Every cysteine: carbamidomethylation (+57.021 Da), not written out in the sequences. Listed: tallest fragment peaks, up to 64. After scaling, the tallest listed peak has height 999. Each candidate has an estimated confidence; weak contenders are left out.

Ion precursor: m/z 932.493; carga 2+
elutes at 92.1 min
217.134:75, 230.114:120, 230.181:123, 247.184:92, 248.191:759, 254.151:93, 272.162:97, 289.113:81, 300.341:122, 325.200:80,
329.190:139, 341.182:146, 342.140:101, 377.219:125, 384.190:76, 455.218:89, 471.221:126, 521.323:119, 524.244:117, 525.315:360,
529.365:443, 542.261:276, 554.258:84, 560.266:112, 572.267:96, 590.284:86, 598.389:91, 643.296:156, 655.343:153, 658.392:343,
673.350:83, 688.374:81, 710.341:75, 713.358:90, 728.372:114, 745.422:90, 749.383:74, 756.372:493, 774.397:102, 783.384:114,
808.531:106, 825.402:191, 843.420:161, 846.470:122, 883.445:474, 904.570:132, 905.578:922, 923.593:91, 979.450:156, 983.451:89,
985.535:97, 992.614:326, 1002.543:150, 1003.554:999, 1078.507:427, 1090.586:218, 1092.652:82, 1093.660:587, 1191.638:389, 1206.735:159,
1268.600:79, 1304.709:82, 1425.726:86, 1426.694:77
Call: ALSSGGSITSPPLS[Phospho]PALPK[Label:2H(4)]
Chance of being right: 99%
PTMs: phosphorylation on S14 and a SILAC label on K19; Protein's organism: Homo sapiens; Precursor neutral mass: 1862.971 Da
Labelled peaks: y2-H2O at 230.181, y2 at 248.191, b3-H2O at 254.151, b3 at 272.162, internal SSGG at 289.113, b4-H2O at 341.182, b6-H2O at 455.218, y5 at 529.365, b7-H2O at 542.261, b7 at 560.266, y6-H3PO4 at 598.389, b8-H2O at 655.343, b8 at 673.350, b9 at 774.397, y8-H3PO4 at 808.531, b10-H2O at 843.420, y9-H3PO4 at 905.578, y9-H2O at 985.535, y10-H3PO4 at 992.614, y9 at 1003.554, y10 at 1090.586, y11-H3PO4 at 1093.660, y11 at 1191.638, y12-H3PO4 at 1206.735, y12 at 1304.709

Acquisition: The biological material was derived from Homo sapiens. Experimental condition: strain: Jurkat (CD22BBz CAR clone) co-incubated with NALM6; material: cells; time: 15 min co-incubation; extract: phosphopeptides (TiO2 and Fe-NTA enrichment); fraction: high pH fraction 6. The sample was digested using trypsin. Which instrument and fragmentation? Q Exactive HF-X and HCD.